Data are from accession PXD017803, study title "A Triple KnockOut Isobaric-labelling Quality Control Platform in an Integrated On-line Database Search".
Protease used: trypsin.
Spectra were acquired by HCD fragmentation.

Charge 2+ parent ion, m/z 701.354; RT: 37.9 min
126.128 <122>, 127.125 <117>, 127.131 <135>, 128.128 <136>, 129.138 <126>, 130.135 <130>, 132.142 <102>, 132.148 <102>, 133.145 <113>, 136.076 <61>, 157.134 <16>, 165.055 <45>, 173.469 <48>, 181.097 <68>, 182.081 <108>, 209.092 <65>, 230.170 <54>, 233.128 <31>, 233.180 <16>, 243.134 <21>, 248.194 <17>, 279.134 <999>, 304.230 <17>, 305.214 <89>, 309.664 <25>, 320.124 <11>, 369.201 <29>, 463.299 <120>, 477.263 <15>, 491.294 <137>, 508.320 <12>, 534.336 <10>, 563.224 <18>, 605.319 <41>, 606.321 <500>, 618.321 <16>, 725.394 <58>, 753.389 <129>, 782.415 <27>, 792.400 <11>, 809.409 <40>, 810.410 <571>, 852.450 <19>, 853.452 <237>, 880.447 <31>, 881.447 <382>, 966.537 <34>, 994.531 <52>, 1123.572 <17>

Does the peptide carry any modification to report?
Yes, it is modified: an iTRAQ 8-plex tag on the N-terminus.

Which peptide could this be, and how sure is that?
(itraq8)-WDFGALEPY [99%]

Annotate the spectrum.
m/z 182.081: y1
m/z 279.134: y2
m/z 491.294: b1
m/z 606.321: b2
m/z 753.389: b3
m/z 810.410: b4
m/z 881.447: b5
m/z 994.531: b6
m/z 1123.572: b7
m/z 792.400: b4-H2O
m/z 463.299: a1
m/z 725.394: a3
m/z 782.415: a4
m/z 853.452: a5
m/z 966.537: a6
m/z 243.134: int LE
m/z 320.124: int DFG
m/z 136.076: imm. Y
m/z 305.214: intact tag